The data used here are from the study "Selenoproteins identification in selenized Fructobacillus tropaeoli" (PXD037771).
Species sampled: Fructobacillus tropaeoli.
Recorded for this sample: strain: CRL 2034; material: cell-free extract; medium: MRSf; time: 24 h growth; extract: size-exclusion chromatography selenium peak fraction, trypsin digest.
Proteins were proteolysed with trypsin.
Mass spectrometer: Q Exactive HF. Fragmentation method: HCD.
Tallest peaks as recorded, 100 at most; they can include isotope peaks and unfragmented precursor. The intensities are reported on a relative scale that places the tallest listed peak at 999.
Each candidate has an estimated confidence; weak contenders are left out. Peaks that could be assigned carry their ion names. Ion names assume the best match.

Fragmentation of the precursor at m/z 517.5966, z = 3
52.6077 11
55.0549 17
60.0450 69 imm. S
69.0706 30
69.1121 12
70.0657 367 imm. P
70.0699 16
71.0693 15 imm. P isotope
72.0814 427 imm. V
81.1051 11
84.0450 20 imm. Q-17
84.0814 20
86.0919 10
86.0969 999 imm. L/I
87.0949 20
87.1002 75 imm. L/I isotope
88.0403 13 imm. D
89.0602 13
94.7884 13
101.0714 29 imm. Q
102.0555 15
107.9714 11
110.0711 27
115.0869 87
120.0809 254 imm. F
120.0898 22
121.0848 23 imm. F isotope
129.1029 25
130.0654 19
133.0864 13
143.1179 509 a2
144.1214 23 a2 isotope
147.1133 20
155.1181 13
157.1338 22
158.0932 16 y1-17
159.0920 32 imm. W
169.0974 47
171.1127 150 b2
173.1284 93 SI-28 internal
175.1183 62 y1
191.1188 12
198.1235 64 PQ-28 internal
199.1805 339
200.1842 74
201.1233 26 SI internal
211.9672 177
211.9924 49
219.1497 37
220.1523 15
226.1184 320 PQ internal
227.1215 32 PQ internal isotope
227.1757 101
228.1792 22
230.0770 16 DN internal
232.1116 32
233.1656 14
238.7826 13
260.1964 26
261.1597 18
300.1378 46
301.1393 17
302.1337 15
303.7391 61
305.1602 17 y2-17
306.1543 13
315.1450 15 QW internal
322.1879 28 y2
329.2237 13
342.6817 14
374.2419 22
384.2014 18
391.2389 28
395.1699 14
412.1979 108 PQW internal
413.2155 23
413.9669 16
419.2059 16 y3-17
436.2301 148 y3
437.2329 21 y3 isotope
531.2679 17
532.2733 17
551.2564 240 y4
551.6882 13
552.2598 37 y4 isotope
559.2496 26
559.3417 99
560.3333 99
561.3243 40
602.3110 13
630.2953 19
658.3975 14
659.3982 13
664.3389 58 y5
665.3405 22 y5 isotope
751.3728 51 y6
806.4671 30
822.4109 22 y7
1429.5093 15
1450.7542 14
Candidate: AVPQWFASIDNFR
Assignment confidence: near certain, 99%
Modified residues: none; Formula: C73H103N19O19; Calculated mass: 1549.7678 Da; Mass error: +0.1 ppm; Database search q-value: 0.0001; Organism: Fructobacillus tropaeoli; Residues the ladder does not order: A1-V2, P3-F6